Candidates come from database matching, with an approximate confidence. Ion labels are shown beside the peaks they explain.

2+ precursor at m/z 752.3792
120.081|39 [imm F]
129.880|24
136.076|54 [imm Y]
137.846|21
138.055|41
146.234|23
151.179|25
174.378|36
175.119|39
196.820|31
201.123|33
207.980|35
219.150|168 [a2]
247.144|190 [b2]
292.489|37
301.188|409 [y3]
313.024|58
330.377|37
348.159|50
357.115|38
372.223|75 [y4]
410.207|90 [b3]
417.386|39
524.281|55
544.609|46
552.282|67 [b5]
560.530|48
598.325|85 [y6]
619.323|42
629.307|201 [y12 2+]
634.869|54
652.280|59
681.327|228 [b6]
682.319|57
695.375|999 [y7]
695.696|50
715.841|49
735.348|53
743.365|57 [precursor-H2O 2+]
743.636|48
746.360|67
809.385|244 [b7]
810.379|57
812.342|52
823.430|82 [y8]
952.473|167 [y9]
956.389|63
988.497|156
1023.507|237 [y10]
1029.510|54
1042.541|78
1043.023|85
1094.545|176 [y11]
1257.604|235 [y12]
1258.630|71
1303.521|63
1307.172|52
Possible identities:
1. FVYAAEQPPEAPGK | 99%
Modifications: none
Theoretical neutral mass: 1502.7405 Da
Share of listed intensity explained: 66%
Bonds covered: 9 of 13
Protein match: Glycosyl-phosphatidylinositol-anchored molecule-like protein (GML, Q99445)
Species: Homo sapiens
Stretches of unproven order: F1-V2, P9-E10, P12-K14

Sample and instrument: This sample is of Homo sapiens origin. Fragmentation was done with HCD.